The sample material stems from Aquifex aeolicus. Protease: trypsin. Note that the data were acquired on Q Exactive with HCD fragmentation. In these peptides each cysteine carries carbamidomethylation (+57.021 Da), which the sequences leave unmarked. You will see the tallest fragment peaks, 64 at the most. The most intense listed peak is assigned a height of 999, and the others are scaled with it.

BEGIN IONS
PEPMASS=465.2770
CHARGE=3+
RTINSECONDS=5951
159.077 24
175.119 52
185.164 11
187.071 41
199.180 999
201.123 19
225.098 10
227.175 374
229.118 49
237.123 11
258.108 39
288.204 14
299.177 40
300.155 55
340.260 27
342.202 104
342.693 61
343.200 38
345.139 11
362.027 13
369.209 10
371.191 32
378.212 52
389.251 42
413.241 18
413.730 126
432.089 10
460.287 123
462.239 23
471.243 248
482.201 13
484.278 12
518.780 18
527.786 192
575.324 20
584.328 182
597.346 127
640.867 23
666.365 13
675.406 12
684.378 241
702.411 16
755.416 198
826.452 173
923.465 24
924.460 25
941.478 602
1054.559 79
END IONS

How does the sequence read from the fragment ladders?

Neutral precursor mass: 1392.809 Da, from m/z 465.2770 at charge 3+.

From the C-terminus, the y series, with water plus one proton (19.018) as its origin:
y1 175.119: +156.101 = R
y2 288.204: +113.085 = L/I
y3 389.251: +101.047 = T
y4 460.287: +71.036 = A
y5 597.346: +137.059 = H
y6 684.378: +87.032 = S
y7 755.416: +71.038 = A
y8 826.452: +71.036 = A
y9 941.478: +115.026 = D
y10 1054.559: +113.081 = L/I
Final y -> MH+: 339.26 = residues not identified by this step

b series from the N-terminal end, starting value H+ (1.007):
b2 227.175: +226.168 = perhaps L/I + L/I
b3 340.260: +113.085 = L/I

Partial sequence: {226.168}LLDAASHATLR. Mass does not tell L from I, so L stands for either.

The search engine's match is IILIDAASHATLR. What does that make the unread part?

226.168 = II (calculated 226.168)
Whole peptide: calculated 1392.809 Da, measured 1392.809.

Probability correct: 0.99
Fragment assignments: y1+ 175.119 | y2+ 288.204 | y3+ 389.251 | y4+ 460.287 | y5+ 597.346 | y5++ 299.177 | y6+ 684.378 | y6++ 342.693 | y7+ 755.416 | y7++ 378.212 | y8+ 826.452 | y8++ 413.730 | y9+ 941.478 | y9++ 471.243 | y10+ 1054.559 | y10++ 527.786 | y11++ 584.328 | y12++ 640.867 | b2+ 227.175 | b3+ 340.260 | y6-H2O+ 666.365 | y7-H2O++ 369.209 | y9-H2O+ 923.465 | y9-NH3+ 924.460 | y9-H2O++ 462.239 | y10-H2O++ 518.780 | y11-H2O++ 575.324 | a2+ 199.180 | internal AS 159.077 | internal DA 187.071 | internal ID-CO 201.123 | internal SH 225.098 | internal ID 229.118 | internal DAA 258.108 | internal IDA 300.155 | internal LID 342.202 | internal DAAS 345.139 | internal IDAA 371.191 | internal LIDA 413.241